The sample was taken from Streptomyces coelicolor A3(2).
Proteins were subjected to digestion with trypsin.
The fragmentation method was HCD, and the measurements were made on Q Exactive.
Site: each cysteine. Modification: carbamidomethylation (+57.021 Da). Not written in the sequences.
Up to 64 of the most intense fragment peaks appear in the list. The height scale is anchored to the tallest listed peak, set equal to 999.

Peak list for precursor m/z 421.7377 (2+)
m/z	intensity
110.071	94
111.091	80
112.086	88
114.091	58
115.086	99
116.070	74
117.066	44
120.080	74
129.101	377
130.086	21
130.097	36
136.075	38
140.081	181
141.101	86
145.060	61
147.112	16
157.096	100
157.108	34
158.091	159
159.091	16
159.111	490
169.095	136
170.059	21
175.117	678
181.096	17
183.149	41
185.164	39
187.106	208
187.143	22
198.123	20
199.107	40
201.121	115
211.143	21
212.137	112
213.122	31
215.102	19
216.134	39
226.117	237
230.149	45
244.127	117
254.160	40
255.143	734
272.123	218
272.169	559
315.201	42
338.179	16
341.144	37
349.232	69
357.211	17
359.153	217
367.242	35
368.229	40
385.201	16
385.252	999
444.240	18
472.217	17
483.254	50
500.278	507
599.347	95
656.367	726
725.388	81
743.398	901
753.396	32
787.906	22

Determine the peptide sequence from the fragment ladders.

For precursor m/z 421.7377 and charge 2+: neutral mass 841.461 Da.

y series read C-terminus first; origin at water plus a proton (19.018):
y1 175.117: +156.099 = R
y2 272.169: +97.052 = P
y3 385.252: +113.083 = L/I
y4 500.278: +115.026 = D
y5 599.347: +99.069 = V
y6 656.367: +57.020 = G
y7 743.398: +87.031 = S
Gap from the last y ion to MH+: 99.07 = V

b fragments, read from the N-terminus, starting with one proton (1.007):
b 187.106: +186.099 = a gap that fits W, or S + V (order open)
b 244.127: +57.021 = G

Record: peptide VSGVDIPR, matched; mass 841.466 Da, calculated. The ladders do not distinguish L from I.

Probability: 99%
Peak identities: 175.117 y1; 272.169 y2; 385.252 y3; 500.278 y4; 599.347 y5; 656.367 y6; 743.398 y7; 187.106 b2; 244.127 b3; 157.108 y1-H2O; 158.091 y1-NH3; 254.160 y2-H2O; 255.143 y2-NH3; 367.242 y3-H2O; 368.229 y3-NH3; 483.254 y4-NH3; 725.388 y7-H2O; 169.095 b2-H2O; 226.117 b3-H2O; 159.111 a2; 216.134 a3; 117.066 int(SG-CO); 129.101 int(GV-CO); 145.060 int(SG); 157.096 int(GV); 183.149 int(IP-CO); 211.143 int(IP); 215.102 int(VD); 272.123 int(GVD); 359.153 int(SGVD); 112.086 immonium R-NH3